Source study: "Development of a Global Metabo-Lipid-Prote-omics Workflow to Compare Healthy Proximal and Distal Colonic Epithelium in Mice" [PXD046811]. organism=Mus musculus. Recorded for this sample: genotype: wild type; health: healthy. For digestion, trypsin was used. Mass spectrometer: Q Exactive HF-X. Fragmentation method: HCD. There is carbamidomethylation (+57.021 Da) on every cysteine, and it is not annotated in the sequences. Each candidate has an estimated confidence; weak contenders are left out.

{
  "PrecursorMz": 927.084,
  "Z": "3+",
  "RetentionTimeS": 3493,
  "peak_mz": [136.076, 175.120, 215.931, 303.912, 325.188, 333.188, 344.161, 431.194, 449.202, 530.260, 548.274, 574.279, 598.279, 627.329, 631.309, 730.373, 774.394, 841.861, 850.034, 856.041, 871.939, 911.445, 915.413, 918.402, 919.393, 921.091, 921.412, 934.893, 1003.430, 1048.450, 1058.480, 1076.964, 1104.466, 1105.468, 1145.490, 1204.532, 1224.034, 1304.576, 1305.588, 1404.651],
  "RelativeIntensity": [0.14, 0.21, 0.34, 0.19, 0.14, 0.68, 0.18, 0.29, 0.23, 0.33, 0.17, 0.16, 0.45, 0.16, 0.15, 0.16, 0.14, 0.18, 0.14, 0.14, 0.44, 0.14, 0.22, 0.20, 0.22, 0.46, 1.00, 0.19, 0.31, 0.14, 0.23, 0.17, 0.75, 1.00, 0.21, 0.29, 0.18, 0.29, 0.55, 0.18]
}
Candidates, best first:
- LTQFHFHWGNSNDHGSEHTVDGTR, strong, 90%
Formula: C120H167N39O39
Bonds covered: 9 of 23
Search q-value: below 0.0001
Fragment assignments: 175.120: y1, 325.188: b3-H2O, 333.188: y3, 431.194: y4-NH3, 449.202: y8-NH3²⁺, 530.260: y5-NH3, 598.279: y11²⁺, 627.329: b5, 631.309: y6-NH3, 774.394: b6, 841.861: y16²⁺, 911.445: b7, 921.091: parent-H2O³⁺, 921.412: parent-NH3³⁺, 934.893: y17²⁺, 1003.430: y18²⁺, 1058.480: y10, 1076.964: y19²⁺, 1145.490: y20²⁺, 1224.034: b21²⁺
Probable second peptide in the scan: SPYTVTVGQACNPAACR, 2+, precursor 926.43. Ions: 548.274: b5, 574.279: y5, 919.393: y8, 1104.466: y10, 1304.576: y12